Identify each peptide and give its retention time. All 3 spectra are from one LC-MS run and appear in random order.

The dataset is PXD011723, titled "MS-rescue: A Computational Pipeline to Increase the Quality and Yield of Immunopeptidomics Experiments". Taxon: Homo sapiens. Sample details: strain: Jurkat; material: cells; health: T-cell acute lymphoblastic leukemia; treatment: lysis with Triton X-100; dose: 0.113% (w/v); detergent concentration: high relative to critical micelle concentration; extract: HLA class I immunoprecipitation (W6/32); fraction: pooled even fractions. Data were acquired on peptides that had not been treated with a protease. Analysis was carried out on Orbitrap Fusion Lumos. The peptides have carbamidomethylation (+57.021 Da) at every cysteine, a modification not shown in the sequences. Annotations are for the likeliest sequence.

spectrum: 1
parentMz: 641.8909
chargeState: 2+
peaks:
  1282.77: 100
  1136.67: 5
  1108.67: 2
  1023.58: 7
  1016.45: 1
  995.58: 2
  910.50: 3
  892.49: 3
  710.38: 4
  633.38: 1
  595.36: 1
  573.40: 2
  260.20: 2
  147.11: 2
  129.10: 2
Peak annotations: y1-H2O = 129.10, y1 = 147.11, y2 = 260.20, y5 = 573.40, b5 = 595.36, parent-NH3^2 = 633.38, b6 = 710.38, b8-H2O = 892.49, b8 = 910.50, a9 = 995.58, b9 = 1023.58, a10 = 1108.67, b10 = 1136.67, parent = 1282.77
Best candidate: RLIPDDLSLLK
ID confidence: firm
Also possible: n/a
RT: 70.0 min

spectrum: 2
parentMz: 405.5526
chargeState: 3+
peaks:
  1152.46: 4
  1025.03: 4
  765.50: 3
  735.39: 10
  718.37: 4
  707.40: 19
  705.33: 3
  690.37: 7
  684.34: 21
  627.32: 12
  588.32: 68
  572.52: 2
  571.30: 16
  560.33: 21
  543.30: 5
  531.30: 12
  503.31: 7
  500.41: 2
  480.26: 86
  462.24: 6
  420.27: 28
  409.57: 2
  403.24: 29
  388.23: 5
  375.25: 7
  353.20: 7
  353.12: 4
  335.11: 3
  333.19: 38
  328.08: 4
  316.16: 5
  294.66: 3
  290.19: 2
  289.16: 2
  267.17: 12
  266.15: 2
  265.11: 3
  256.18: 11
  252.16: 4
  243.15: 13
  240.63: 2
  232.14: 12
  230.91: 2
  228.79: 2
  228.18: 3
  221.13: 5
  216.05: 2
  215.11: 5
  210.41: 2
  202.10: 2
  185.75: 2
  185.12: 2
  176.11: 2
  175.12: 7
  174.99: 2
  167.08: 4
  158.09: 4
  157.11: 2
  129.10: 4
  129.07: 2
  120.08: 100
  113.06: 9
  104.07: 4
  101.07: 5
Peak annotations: immonium Q = 101.07, b2-NH3^2 = 120.08, y1-H2O = 157.11, y1-NH3 = 158.09, y1 = 175.12, y2-NH3 = 215.11, a2 = 228.18, y2 = 232.14, y4^2 = 240.63, b2 = 256.18, b4^2 = 266.15, b5^2 = 294.66, y3-NH3 = 316.16, y3 = 333.19, a3 = 375.25, b3 = 403.24, y4-H2O = 462.24, y4 = 480.26, a4 = 503.31, b4 = 531.30, a5 = 560.33, b5-NH3 = 571.30, b5 = 588.32, y5 = 627.32, y6 = 684.34, a6 = 707.40, b6-NH3 = 718.37, b6 = 735.39
Best candidate: RVFQGFFTGR
ID confidence: firm
Also possible: n/a
RT: 54.6 min

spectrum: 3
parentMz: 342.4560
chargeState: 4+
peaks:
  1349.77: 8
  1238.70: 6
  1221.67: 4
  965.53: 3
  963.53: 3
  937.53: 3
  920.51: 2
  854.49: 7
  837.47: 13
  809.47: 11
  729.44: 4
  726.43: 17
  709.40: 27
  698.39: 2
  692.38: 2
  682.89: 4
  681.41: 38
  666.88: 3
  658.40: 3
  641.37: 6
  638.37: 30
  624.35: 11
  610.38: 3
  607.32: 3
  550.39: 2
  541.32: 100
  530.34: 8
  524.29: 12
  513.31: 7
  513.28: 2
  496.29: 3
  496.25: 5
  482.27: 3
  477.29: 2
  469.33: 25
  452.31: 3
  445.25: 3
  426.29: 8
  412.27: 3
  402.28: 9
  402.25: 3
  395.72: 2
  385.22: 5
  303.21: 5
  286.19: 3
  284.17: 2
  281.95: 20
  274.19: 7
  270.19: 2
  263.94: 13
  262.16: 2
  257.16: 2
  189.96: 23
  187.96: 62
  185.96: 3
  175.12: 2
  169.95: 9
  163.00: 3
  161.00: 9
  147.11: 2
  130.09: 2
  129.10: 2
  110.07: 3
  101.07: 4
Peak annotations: immonium Q = 101.07, y1-H2O = 129.10, y1-NH3 = 130.09, y1 = 147.11, y4-NH3^2 = 257.16, b4-H2O^2 = 262.16, b2 = 270.19, y2-NH3 = 286.19, y2 = 303.21, int. LRD = 385.22, y3 = 402.28, b3 = 426.29, int. LRDP = 482.27, y4-NH3 = 513.31, b4-NH3 = 524.29, y4 = 530.34, b4 = 541.32, a5 = 610.38, b5 = 638.37, y5-NH3 = 641.37, y5 = 658.40, a6 = 681.41, b6-NH3 = 692.38, b6 = 709.40, y6 = 729.44, a7 = 809.47, b7 = 837.47, a8 = 937.53, b8 = 965.53
Best candidate: RLRDPAQQVRK
ID confidence: firm
Also possible: n/a
RT: 24.6 min